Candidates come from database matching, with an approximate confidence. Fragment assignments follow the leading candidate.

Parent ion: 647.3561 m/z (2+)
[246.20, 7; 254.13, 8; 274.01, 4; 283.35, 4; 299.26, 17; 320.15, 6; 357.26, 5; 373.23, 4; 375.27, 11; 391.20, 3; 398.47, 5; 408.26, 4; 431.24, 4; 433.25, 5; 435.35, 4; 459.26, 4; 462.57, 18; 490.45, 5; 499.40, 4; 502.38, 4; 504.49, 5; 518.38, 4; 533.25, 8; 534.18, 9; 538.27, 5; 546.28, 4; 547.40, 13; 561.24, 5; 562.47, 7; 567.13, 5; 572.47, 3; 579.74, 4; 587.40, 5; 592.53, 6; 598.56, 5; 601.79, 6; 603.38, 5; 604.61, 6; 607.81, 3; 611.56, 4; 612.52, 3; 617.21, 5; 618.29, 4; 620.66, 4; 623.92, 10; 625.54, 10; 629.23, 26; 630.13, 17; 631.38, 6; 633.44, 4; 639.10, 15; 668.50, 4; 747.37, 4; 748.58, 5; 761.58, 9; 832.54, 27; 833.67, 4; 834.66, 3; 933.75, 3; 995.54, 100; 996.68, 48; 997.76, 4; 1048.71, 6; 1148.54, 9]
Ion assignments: [(246.20, "y2 +VK"), (375.27, "y3 +E"), (490.45, "y4 +D"), (547.40, "y5 +G"), (761.58, "y7 +LT"), (832.54, "y8 +A"), (995.54, "y9 +Y"), (299.26, "b2 +[Carbamidomethyl]-LK"), (462.57, "b3 +Y"), (533.25, "b4 +A"), (747.37, "b6 +LT"), (1048.71, "b9 +GDE"), (357.26, "y3-H2O"), (833.67, "y8+i"), (996.68, "y9+i")]
Peptide candidates:
#1 [Carbamidomethyl]-LKYALTGDEVK (probable, 85%)
#2 something unlisted (unlikely, 15%)
Formula: C58H96N14O19
Precursor mass error: +0.0 ppm
Intensity explained: 50%
Bonds covered: 7 of 10
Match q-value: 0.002
Measured neutral mass: 1292.698 Da
Order taken from the database: L1-K2, L5-T6, V10-K11

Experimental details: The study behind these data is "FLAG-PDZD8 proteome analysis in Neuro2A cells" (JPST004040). Origin (species): Mus musculus. The study identifies proteins that co-purify with PDZD8 in mouse Neuro2A neuroblastoma cells. FLAG-PDZD8 complexes were immunopurified from cells stably expressing FLAG-PDZD8 or a control vector, separated by SDS-PAGE, and analysed by shotgun proteomics. Peptides found in the control were subtracted from those in the FLAG-PDZD8 sample. Recorded for this sample: strain: Neuro2A; material: cells; extract: anti-FLAG immunoprecipitate, SDS-PAGE gel. Proteins were cut into peptides with trypsin. The mass spectrometer used for acquisition was LTQ Orbitrap. Low-resolution MS/MS; allow 0.5 m/z on fragment masses.